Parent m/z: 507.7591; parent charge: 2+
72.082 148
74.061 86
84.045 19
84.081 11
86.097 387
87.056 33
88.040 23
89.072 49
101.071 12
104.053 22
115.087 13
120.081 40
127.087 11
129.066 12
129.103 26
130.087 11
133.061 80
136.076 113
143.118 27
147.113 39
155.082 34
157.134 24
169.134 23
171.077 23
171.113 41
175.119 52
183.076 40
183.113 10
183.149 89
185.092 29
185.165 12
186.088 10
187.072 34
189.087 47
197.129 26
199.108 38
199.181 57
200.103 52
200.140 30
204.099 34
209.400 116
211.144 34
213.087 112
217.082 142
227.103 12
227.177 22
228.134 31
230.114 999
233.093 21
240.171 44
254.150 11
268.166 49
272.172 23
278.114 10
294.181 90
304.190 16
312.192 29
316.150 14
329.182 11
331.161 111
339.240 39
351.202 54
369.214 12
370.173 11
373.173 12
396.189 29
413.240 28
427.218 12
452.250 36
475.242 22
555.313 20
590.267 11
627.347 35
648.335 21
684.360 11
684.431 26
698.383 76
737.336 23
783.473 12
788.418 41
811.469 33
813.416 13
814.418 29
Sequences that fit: {"TDVGPITTPN": 0.99}
Chemical formula: C43H71N11O17
Precursor error: +0.7 ppm
Explained intensity: 61%
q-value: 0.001
From protein: Slr0483 protein (slr0483, Q55176)
Location: 28-37
Protein's organism: Synechocystis sp.
Observed mass: 1013.504 Da
Specificity: one end was not made by the enzyme
Residues the ladder does not order: T1-D2, P5-T7
Peak identities: 72.082 -> imm V, 74.061 -> a(1), 86.097 -> imm L/I, 87.056 -> imm N, 88.040 -> imm D, 127.087 -> internal GP-CO, 133.061 -> y(1), 155.082 -> internal GP, 171.113 -> internal TP-CO, 183.149 -> internal PI-CO, 189.087 -> a(2), 199.108 -> internal TP, 211.144 -> internal PI, 213.087 -> y(2)-NH3, 217.082 -> b(2), 230.114 -> y(2), 254.150 -> internal VGP, 268.166 -> internal GPI, 294.181 -> internal PIT-H2O, 312.192 -> internal PIT, 316.150 -> b(3), 331.161 -> y(3), 369.214 -> internal GPIT, 373.173 -> b(4), 413.240 -> internal PITT, 684.360 -> b(7)

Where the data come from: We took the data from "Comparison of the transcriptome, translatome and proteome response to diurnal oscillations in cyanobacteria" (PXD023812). The sample analysed here came from Synechocystis sp. PCC 6803 substr. GT-I. The protein sample was treated with trypsin for digestion. Instrument: Q Exactive HF, HCD.